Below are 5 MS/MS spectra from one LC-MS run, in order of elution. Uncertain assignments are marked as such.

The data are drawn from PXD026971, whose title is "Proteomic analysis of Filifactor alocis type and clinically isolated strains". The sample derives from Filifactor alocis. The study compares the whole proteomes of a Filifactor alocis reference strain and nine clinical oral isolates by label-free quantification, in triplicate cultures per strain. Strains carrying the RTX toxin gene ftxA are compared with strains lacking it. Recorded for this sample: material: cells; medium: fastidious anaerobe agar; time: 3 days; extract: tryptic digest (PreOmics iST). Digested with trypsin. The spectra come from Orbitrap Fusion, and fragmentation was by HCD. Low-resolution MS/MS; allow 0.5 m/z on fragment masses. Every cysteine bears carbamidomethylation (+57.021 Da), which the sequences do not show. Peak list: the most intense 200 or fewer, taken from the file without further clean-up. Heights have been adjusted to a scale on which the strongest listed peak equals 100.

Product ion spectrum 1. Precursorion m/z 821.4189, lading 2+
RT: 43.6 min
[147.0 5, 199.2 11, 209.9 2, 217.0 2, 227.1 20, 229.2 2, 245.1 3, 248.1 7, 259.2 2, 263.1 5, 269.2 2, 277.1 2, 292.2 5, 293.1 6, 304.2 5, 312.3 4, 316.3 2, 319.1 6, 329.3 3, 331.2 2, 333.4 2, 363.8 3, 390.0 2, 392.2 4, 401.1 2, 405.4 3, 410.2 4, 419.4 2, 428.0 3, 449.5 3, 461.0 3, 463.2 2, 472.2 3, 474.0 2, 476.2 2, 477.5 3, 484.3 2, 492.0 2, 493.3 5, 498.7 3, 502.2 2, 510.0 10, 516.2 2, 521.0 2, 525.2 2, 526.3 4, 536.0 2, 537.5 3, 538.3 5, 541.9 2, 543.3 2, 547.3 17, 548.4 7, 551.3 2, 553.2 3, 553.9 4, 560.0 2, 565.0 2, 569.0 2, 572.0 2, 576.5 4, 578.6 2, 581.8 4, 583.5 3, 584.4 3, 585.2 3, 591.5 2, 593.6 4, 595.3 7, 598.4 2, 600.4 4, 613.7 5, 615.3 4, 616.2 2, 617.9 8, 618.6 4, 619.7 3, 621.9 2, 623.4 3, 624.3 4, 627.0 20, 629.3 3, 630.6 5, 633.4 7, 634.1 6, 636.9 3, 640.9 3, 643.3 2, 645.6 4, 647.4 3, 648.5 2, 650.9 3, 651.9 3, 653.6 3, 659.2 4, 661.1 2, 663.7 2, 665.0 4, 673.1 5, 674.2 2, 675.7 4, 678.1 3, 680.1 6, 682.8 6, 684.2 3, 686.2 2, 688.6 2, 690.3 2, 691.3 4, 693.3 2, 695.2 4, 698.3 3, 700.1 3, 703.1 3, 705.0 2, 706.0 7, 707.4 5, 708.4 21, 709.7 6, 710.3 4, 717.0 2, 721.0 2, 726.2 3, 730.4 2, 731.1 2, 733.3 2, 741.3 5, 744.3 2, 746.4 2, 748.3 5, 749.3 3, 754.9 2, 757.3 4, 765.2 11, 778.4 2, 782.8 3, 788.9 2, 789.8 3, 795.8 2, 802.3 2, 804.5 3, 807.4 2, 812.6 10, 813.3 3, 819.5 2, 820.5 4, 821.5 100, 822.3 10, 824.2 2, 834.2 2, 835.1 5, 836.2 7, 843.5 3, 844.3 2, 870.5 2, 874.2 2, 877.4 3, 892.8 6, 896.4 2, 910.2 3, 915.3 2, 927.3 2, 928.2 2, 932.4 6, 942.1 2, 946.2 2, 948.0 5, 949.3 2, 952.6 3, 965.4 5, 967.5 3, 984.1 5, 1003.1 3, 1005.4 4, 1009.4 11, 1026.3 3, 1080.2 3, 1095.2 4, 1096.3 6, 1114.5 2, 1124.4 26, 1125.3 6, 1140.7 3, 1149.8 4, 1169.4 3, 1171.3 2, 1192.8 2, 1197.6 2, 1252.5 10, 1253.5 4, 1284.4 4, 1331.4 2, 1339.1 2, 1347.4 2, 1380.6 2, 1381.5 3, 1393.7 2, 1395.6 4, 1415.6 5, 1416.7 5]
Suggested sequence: ILYKN(+0.98)GNQYPMATK (prob. 99%)
Protein's organism: Filifactor alocis
Assignments: 147.0 [y1] | 199.2 [a2] | 227.1 [b2] | 248.1 [y2] | 319.1 [y3] | 390.0 [b3] | 547.3 [y5] | 548.4 [y5 isotope] | 615.3 [b5-H2O] | 617.9 [y11-H2O^2+] | 627.0 [y11^2+] | 633.4 [b5] | 690.3 [b6] | 708.4 [y12^2+] | 710.3 [y6] | 765.2 [y13^2+] | 812.6 [precursor-H2O^2+] | 932.4 [b8] | 1009.4 [y9] | 1124.4 [y10] | 1125.3 [y10 isotope] | 1252.5 [y11] | 1253.5 [y11 isotope] | 1415.6 [y12] | 1416.7 [y12 isotope]

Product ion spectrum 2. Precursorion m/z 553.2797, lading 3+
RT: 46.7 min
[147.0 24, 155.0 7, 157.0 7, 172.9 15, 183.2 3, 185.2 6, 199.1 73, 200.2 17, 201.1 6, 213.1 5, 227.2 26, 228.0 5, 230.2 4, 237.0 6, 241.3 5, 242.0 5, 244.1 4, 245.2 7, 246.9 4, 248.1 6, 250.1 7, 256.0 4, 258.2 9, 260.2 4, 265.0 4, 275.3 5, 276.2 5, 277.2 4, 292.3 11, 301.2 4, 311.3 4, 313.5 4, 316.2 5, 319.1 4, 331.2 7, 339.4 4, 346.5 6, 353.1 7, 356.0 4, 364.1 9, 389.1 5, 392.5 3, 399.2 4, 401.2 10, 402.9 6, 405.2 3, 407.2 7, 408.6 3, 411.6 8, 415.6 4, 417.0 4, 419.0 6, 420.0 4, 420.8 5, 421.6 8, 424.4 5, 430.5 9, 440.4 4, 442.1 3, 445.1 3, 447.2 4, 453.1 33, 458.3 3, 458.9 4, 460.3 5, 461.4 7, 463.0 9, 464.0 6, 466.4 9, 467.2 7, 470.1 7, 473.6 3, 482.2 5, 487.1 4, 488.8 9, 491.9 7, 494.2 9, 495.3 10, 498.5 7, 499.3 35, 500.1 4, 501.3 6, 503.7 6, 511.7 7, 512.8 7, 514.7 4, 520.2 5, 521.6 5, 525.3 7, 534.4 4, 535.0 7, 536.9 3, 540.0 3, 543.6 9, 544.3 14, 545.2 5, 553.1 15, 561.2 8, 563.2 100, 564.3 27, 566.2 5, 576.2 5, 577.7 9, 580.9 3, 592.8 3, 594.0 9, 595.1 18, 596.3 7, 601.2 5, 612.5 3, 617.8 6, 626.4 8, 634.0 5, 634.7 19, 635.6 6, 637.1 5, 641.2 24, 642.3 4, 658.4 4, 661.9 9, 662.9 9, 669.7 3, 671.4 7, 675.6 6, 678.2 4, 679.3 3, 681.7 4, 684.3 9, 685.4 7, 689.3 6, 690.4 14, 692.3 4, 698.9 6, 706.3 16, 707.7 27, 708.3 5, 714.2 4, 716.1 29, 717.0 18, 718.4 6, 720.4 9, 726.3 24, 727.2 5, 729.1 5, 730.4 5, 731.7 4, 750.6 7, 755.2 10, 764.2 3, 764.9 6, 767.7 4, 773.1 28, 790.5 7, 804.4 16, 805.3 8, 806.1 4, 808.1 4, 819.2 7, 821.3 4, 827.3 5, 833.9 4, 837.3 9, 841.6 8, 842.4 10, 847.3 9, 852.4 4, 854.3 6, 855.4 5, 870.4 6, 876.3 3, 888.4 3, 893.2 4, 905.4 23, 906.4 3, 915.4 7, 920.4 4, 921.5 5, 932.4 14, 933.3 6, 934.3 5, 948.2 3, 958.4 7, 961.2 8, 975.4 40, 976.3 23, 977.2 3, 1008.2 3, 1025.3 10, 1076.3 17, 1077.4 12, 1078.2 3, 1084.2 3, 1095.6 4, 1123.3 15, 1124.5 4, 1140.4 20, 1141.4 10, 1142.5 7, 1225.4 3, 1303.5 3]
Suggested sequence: ILYKN(+0.98)GNQYPM(+15.99)ATK (prob. 90%) or ILYKNGN(+0.98)QYPM(+15.99)ATK (prob. 5%)
Positional isomers that this scan does not fully resolve.
Protein's organism: Filifactor alocis
Assignments, taking the likeliest candidate: 147.0 [y1] | 199.1 [a2] | 227.2 [b2] | 248.1 [y2] | 319.1 [y3] | 563.2 [y5] | 564.3 [y5 isotope] | 634.7 [y11^2+] | 690.4 [b6] | 726.3 [y6] | 727.2 [y6 isotope] | 773.1 [y13^2+] | 804.4 [b7] | 805.3 [b7 isotope] | 932.4 [b8] | 933.3 [b8 isotope] | 1025.3 [y9] | 1095.6 [b9] | 1140.4 [y10] | 1141.4 [y10 isotope]

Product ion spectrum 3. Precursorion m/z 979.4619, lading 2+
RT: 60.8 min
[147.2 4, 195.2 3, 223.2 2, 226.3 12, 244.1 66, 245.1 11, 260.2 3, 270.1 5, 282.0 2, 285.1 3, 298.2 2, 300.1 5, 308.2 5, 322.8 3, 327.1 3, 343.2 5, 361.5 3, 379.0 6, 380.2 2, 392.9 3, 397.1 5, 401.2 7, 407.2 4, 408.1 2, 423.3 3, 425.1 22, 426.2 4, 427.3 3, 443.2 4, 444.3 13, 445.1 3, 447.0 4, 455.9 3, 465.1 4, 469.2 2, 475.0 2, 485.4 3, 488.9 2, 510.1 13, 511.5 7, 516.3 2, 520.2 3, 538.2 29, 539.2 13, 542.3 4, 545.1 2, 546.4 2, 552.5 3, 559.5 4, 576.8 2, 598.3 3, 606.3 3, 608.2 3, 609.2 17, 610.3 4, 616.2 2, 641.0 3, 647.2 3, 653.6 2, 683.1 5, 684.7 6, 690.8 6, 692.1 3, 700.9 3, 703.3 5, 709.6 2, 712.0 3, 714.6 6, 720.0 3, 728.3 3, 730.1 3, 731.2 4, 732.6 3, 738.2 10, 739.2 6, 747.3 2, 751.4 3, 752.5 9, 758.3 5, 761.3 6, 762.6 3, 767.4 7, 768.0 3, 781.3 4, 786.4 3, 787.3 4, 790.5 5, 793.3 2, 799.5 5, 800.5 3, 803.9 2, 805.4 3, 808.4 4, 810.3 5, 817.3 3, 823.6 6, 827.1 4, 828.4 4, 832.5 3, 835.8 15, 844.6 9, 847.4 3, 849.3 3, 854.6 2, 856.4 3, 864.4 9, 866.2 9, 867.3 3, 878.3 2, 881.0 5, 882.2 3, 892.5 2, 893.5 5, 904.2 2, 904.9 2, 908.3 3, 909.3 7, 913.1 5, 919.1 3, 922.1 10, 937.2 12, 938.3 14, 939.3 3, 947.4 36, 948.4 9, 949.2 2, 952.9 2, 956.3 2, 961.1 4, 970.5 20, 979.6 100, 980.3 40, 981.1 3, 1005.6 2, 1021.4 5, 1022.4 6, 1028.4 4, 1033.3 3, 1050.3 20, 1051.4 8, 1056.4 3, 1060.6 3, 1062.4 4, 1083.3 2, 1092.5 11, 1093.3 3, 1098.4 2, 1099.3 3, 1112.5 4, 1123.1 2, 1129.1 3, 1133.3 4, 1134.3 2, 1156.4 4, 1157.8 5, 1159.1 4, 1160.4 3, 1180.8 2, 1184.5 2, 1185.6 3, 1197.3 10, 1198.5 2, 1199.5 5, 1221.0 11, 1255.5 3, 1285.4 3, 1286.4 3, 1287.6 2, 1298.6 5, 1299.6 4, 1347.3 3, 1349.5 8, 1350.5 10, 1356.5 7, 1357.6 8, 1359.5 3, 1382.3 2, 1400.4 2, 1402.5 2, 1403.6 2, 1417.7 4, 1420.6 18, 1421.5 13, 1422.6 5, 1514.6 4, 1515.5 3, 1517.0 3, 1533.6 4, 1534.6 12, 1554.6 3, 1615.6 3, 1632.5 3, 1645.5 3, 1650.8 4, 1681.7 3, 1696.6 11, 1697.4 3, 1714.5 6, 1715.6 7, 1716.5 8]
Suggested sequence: DN(+0.98)GHIAEQAIM(+15.99)TTDTVPK (prob. 98%)
Protein's organism: Filifactor alocis
Assignments: 244.1 [y2] | 343.2 [y3] | 397.1 [a4] | 407.2 [b4-H2O] | 425.1 [b4] | 444.3 [y4] | 510.1 [a5] | 511.5 [y9^2+] | 520.2 [b5-H2O] | 538.2 [b5] | 539.2 [b5 isotope] | 609.2 [b6] | 610.3 [b6 isotope] | 738.2 [b7] | 739.2 [b7 isotope] | 761.3 [y7] | 767.4 [y14^2+] | 835.8 [y15^2+] | 849.3 [b8-NH3] | 864.4 [y16^2+] | 866.2 [b8] | 867.3 [b8 isotope] | 908.3 [y8] | 909.3 [a9] | 922.1 [y17^2+] | 937.2 [b9] | 970.5 [precursor-H2O^2+] | 1021.4 [y9] | 1022.4 [a10] | 1050.3 [b10] | 1051.4 [b10 isotope] | 1092.5 [y10] | 1093.3 [y10 isotope] | 1197.3 [b11] | 1349.5 [y12] | 1403.6 [y13-NH3] | 1420.6 [y13] | 1421.5 [y13 isotope] | 1514.6 [b14] | 1515.5 [b14 isotope] | 1533.6 [y14] | 1615.6 [b15] | 1696.6 [b16-H2O]

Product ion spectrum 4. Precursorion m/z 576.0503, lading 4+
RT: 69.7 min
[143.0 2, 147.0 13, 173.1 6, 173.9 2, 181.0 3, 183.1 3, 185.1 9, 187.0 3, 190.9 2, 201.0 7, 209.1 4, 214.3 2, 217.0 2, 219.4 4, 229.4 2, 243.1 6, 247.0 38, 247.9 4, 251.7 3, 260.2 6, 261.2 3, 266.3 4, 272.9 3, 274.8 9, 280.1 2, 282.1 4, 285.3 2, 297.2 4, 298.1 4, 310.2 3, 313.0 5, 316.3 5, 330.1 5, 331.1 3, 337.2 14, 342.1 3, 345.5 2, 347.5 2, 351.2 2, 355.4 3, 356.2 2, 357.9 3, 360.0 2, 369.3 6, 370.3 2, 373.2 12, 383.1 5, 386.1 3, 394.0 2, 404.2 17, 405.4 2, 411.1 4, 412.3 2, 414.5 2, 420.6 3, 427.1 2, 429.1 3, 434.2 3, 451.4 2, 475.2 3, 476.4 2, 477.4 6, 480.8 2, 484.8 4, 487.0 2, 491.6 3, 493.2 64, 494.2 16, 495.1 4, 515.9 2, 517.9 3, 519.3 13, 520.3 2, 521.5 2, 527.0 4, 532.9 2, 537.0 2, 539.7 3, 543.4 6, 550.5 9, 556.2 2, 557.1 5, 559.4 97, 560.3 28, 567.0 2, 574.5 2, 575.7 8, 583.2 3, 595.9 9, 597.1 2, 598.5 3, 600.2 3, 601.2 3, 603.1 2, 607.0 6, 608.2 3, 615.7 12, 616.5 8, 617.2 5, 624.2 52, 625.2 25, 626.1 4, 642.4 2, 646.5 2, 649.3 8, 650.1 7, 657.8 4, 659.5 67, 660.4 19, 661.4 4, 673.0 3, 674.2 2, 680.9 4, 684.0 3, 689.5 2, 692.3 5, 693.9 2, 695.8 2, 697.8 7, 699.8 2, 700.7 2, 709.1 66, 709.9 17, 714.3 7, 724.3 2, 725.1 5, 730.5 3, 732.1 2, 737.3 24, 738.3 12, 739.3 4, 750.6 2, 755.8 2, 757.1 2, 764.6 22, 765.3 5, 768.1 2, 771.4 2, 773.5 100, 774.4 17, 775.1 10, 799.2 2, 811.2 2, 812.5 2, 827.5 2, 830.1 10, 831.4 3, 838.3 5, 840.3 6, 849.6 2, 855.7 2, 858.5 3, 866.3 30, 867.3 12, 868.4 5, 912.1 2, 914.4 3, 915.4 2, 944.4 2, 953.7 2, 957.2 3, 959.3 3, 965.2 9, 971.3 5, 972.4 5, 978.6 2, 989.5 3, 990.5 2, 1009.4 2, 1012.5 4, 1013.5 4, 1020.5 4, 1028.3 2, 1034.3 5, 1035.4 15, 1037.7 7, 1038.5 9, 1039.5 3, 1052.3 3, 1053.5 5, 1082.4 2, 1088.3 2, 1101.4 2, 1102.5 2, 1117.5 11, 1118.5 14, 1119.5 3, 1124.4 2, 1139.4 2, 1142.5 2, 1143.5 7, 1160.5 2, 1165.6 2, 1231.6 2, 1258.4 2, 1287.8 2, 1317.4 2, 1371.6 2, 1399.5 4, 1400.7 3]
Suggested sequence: EPQRMIEVSIPVRMDDGSLK as its M+1 isotope (prob. 99%)
Protein's organism: Filifactor alocis
Assignments: 147.0 [y1] | 337.2 [b3-H2O] | 373.2 [y10^3+] | 404.2 [y4] | 405.4 [y4 isotope] | 493.2 [b4-H2O] | 494.2 [b4-H2O isotope] | 519.3 [y5] | 520.3 [y5 isotope] | 550.5 [y10-H2O^2+ or b14-H2O^3+] | 559.4 [y10^2+] | 615.7 [y11^2+] | 624.2 [b5-H2O] | 625.2 [b5-H2O isotope] | 659.5 [y12^2+] | 709.1 [y13^2+] | 737.3 [b6-H2O] | 738.3 [b6-H2O isotope] | 764.6 [y14-H2O^2+] | 765.3 [y7] | 773.5 [y14^2+] | 830.1 [y15^2+] | 866.3 [b7-H2O] | 867.3 [b7-H2O isotope] | 1020.5 [y9] | 1117.5 [y10]

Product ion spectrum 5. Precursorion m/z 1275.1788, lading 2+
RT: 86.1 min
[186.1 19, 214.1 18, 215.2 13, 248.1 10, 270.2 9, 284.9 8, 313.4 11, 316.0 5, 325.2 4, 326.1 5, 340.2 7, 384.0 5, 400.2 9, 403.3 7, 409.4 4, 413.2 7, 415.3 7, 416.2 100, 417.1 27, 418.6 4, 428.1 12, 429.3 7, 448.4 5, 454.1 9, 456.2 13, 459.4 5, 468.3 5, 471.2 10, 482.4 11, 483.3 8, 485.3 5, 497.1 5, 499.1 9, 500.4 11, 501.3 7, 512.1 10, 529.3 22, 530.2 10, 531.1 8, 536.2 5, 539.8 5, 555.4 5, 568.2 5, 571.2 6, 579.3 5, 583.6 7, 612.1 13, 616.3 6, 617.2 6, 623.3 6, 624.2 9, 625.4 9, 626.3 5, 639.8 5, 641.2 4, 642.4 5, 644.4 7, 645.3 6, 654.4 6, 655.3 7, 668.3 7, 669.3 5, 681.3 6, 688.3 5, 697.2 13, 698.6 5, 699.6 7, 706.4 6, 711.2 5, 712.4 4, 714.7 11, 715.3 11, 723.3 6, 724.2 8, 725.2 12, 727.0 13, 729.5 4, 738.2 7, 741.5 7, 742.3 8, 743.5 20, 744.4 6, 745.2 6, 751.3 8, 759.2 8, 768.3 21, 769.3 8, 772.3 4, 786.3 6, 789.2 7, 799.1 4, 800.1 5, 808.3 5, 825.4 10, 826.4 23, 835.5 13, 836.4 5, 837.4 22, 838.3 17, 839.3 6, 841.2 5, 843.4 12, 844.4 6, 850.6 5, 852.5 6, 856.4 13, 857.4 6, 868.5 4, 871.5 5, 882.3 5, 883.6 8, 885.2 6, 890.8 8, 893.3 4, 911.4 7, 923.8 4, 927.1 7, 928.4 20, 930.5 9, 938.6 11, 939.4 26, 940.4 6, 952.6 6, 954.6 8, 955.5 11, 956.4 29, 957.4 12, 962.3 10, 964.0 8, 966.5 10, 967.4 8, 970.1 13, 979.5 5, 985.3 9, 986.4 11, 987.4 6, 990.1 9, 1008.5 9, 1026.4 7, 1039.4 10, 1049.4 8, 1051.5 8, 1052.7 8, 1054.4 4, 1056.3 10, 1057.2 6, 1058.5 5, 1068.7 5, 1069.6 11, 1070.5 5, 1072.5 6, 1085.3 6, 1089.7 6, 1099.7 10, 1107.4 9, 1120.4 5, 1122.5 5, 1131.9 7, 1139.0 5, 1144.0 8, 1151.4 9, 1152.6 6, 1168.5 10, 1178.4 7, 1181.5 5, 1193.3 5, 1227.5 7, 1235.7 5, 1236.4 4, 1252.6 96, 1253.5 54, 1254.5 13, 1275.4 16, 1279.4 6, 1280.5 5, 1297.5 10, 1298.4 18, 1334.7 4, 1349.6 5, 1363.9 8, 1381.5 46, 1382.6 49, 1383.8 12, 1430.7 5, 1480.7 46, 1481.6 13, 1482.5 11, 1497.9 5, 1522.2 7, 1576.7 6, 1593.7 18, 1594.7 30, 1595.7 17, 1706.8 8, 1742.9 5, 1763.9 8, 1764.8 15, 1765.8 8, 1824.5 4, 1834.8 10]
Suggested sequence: NVVDAN(+0.98)TAGIIVEPVQGEGGVIPATK (prob. 80%) or N(+0.98)VVDANTAGIIVEPVQGEGGVIPATK (prob. 10%)
Positional isomers that this scan does not fully resolve.
Protein's organism: Filifactor alocis
Assignments, taking the likeliest candidate: 186.1 [a2] | 214.1 [b2] | 248.1 [y2] | 400.2 [a4] | 416.2 [y4] | 417.1 [y4 isotope] | 428.1 [b4] | 471.2 [a5] | 499.1 [b5] | 529.3 [y5] | 530.2 [y5 isotope] | 668.3 [y7-NH3] | 697.2 [b7-H2O] | 715.3 [b7] | 742.3 [y8] | 768.3 [b8-H2O] | 786.3 [b8] | 825.4 [b9-H2O] | 826.4 [b9-NH3] | 843.4 [b9] | 844.4 [b9 isotope] | 871.5 [y9] | 911.4 [y10-NH3] | 928.4 [y10] | 939.4 [b10-NH3] | 940.4 [b10-NH3 isotope] | 956.4 [b10] | 957.4 [b10 isotope] | 1039.4 [y11-NH3] | 1051.5 [b11-H2O] | 1056.3 [y11] | 1057.2 [y11 isotope] | 1069.6 [b11] | 1070.5 [b11 isotope] | 1151.4 [b12-NH3] | 1152.6 [b12-NH3 isotope] | 1168.5 [b12] | 1252.6 [y13] | 1253.5 [y13 isotope] | 1297.5 [b13] | 1381.5 [y14] | 1382.6 [y14 isotope] | 1480.7 [y15] | 1481.6 [y15 isotope] | 1593.7 [y16] | 1706.8 [y17] | 1763.9 [y18] | 1834.8 [y19]